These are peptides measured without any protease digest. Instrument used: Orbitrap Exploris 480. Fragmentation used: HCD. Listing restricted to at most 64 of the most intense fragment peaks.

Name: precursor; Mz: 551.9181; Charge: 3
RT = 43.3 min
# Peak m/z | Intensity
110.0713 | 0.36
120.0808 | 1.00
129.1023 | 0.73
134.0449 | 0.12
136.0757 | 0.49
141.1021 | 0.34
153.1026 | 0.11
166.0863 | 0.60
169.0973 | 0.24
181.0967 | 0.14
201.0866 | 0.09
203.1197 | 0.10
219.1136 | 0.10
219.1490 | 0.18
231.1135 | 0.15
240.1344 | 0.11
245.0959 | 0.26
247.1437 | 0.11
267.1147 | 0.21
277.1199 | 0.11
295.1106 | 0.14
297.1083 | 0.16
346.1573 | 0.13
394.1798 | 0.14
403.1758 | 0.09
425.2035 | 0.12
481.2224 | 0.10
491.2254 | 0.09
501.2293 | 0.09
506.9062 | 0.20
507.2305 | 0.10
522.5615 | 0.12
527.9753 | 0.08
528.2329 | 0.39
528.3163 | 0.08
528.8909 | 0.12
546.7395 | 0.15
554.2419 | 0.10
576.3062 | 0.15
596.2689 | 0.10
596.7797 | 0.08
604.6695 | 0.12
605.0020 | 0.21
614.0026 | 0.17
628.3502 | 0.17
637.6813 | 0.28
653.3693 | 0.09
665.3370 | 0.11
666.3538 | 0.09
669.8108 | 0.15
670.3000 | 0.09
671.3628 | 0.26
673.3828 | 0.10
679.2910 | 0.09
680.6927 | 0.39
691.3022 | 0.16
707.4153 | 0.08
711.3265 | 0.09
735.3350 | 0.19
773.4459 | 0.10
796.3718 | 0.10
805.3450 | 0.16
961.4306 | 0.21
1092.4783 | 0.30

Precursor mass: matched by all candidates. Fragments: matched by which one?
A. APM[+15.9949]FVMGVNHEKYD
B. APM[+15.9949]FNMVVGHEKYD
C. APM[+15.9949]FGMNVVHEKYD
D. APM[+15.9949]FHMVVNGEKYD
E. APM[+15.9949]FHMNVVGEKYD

A fits best.

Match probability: 0.99
Explained peaks: y1 134.0449, y2 297.1083, y3 425.2035, y4 554.2419, y5 691.3022, y5^2+ 346.1573, y6 805.3450, y6^2+ 403.1758, y8 961.4306, y8^2+ 481.2224, y9 1092.4783, y9^2+ 546.7395, y10^2+ 596.2689, y11^2+ 669.8108, b2 169.0973, y6-H2O^2+ 394.1798, a2 141.1021, internal PM[+15.9949]FVMG 679.2910, imm H 110.0713, imm F 120.0808, imm Y 136.0757